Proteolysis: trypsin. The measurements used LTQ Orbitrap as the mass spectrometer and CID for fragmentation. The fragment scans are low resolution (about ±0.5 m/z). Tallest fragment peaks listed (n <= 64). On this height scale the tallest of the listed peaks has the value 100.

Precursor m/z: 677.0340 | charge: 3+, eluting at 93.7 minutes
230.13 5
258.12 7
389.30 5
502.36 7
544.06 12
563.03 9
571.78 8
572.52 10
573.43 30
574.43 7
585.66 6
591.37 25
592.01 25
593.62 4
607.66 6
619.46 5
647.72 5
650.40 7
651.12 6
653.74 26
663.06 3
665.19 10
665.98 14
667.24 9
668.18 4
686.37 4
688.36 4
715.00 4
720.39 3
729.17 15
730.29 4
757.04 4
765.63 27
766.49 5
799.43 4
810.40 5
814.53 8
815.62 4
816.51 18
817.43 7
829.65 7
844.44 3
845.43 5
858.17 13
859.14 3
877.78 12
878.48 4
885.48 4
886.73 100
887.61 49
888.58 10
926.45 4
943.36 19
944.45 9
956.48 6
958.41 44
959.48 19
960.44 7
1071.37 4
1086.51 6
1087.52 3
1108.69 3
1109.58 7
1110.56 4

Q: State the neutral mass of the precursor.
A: Multiplying (m/z − 1.00728) by 3 gives a neutral mass of 2028.080 Da.

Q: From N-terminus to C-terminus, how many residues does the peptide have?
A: Its length is 19 residues.

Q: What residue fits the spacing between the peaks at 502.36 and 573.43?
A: Taking the difference yields 71.07, in agreement with alanine (A), residue mass 71.04.

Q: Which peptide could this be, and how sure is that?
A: AWGGKTENVKAAQDALLTR
Est. probability: 0.99

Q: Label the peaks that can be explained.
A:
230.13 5 a2
258.12 7 unknown
389.30 5 y3
502.36 7 y4
544.06 12 y10++
563.03 9 b11-H2O++
571.78 8 b11++
572.52 10 unknown
573.43 30 y5
574.43 7 y5 13C
585.66 6 unknown
591.37 25 y17+++
592.01 25 unknown
593.62 4 y11++
607.66 6 unknown
619.46 5 unknown
647.72 5 unknown
650.40 7 y12++
651.12 6 unknown
653.74 26 y18+++
663.06 3 unknown
665.19 10 unknown
665.98 14 unknown
667.24 9 unknown
668.18 4 unknown
686.37 4 unknown
688.36 4 y6
715.00 4 y13++
720.39 3 unknown
729.17 15 b14++
730.29 4 unknown
757.04 4 unknown
765.63 27 y14++
766.49 5 unknown
799.43 4 y7-NH3
810.40 5 unknown
814.53 8 unknown
815.62 4 unknown
816.51 18 y7
817.43 7 y7 13C
829.65 7 y15++
844.44 3 b8
845.43 5 unknown
858.17 13 y16++
859.14 3 unknown
877.78 12 b17++ or y17-H2O++
878.48 4 unknown
885.48 4 unknown
886.73 100 y17++
887.61 49 unknown
888.58 10 unknown
926.45 4 unknown
943.36 19 b9
944.45 9 b9 13C
956.48 6 unknown
958.41 44 y9
959.48 19 y9 13C
960.44 7 unknown
1071.37 4 unknown
1086.51 6 unknown
1087.52 3 unknown
1108.69 3 unknown
1109.58 7 unknown
1110.56 4 unknown